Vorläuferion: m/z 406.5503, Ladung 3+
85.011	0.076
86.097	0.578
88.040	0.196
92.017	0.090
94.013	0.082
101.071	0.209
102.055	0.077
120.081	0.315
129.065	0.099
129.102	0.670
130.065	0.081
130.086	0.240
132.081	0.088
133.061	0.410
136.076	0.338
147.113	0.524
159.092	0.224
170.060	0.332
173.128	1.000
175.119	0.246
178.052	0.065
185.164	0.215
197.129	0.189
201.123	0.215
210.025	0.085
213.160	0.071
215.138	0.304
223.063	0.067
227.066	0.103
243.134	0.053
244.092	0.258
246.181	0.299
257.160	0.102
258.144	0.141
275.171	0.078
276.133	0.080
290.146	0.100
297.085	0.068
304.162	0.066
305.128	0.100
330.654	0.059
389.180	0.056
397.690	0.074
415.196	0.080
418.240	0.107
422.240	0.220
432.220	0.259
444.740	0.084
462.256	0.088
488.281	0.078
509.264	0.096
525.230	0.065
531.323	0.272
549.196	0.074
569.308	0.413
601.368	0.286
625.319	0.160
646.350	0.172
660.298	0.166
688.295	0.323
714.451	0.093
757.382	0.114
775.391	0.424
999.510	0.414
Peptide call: TVEIEDLKDR
Conf.: 99%
Modifications: none
Formula: C51H88N14O20
Theoretical neutral mass: 1216.6299 Da
Precursor error: -0.7 ppm
Cleavages seen: 8 of 9
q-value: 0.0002
Protein match: LysM domain-containing protein (SAMN05444388_105125, A0A1M5NU33)
Residues: 281-290
Species: Flavobacterium johnsoniae
Precursor neutral mass: 1216.629 Da
Order taken from the database: T1-V2
Annotated peaks:
86.10,immonium L/I
88.04,immonium D
102.06,immonium E
173.13,a2
175.12,y1
201.12,b2
257.16,y4-H2O²⁺
290.15,y2
418.24,y3
444.74,y7²⁺
509.26,y8²⁺
531.32,y4
646.35,y5
757.38,y6-H2O
775.39,y6
999.51,y8-H2O

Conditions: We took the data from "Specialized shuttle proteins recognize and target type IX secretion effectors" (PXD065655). Sample organism: Flavobacterium johnsoniae. Experimental condition: strain: CJ1827 (streptomycin-resistant derivative of ATCC 17061); material: cell lysate; medium: Casitone Yeast Extract (CYE); extract: anti-GFP co-immunoprecipitation after DSSO cross-linking. The digestion used trypsin. Spectra from Q Exactive Plus. Multiply charged fragments may be listed at their singly charged m/z, since the data were charge-deconvoluted.